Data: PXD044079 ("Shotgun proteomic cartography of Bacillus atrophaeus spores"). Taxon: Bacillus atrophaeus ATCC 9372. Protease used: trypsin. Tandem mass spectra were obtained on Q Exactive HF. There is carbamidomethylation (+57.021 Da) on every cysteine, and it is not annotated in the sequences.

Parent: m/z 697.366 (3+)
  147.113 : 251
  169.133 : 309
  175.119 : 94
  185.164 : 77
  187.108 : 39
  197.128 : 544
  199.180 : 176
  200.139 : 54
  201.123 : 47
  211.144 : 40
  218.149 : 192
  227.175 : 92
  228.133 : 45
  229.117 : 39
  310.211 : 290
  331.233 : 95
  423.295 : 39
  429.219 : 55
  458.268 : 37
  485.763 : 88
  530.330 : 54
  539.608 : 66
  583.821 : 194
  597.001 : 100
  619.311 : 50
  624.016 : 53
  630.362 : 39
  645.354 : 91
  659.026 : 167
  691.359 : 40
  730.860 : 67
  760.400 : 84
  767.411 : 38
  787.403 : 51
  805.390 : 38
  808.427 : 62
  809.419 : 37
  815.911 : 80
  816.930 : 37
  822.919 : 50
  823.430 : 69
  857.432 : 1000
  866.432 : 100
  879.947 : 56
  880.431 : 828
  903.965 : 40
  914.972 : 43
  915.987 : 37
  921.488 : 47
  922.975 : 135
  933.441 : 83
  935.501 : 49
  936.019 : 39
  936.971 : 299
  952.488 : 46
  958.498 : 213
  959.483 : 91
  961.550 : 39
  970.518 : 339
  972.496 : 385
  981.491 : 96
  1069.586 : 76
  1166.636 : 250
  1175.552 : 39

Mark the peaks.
[(147.113, "y1"), (218.149, "y2"), (331.233, "y3"), (458.268, "y8^2"), (760.400, "y14^2"), (597.001, "y16^3"), (659.026, "y18^3"), (805.390, "b7"), (933.441, "b9"), (1175.552, "b11"), (730.860, "b13^2"), (787.403, "b14^2"), (815.911, "b15^2"), (880.431, "b16^2"), (936.971, "b17^2"), (972.496, "b18^2"), (200.139, "y2-H2O"), (201.123, "y2-NH3"), (808.427, "y15-NH3^2"), (691.359, "precursor-H2O^3")]

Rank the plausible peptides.
DADRLSFAGIEREIGELAK - 99%